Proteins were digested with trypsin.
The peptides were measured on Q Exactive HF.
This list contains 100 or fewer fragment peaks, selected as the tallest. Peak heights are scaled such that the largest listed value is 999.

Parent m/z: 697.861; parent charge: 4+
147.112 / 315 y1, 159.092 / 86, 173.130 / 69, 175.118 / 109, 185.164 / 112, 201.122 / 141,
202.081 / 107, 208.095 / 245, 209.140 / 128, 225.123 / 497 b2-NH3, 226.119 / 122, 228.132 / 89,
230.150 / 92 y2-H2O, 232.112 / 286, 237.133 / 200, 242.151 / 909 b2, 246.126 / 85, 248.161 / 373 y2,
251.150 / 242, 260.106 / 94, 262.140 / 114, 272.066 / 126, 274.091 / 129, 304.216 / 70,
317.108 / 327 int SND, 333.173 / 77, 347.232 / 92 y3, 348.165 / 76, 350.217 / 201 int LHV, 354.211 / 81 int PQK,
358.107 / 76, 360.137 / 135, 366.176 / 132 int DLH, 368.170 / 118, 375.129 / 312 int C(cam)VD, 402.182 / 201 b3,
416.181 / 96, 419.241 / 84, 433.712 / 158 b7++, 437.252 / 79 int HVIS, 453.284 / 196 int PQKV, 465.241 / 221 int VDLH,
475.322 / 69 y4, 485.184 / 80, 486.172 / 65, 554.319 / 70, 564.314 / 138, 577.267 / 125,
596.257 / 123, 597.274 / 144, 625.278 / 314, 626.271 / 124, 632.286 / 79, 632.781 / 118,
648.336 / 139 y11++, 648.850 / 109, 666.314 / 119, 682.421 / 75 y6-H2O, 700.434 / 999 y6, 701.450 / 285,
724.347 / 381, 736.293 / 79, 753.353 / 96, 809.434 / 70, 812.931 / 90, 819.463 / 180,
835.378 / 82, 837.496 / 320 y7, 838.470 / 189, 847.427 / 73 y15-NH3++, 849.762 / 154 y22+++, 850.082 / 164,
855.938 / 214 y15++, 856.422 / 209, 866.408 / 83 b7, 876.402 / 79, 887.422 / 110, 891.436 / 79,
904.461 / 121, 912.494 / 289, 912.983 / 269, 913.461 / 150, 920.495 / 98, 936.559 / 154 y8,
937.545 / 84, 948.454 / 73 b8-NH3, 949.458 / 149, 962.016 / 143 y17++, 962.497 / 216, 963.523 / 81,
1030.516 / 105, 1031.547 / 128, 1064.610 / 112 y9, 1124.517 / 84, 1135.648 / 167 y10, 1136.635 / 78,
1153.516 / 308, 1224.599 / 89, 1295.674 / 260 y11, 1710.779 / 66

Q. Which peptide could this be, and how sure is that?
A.
- LQC(cam)VDLHVISNDVC(cam)AQVHPQKVTK: 0.99

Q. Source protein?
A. Prostate-specific antigen (KLK3, P07288), residues 171 to 194.

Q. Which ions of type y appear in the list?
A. y1, y2, y3, y4, y6, y7, y8, y9, y10, y11, y15, y17 and y22.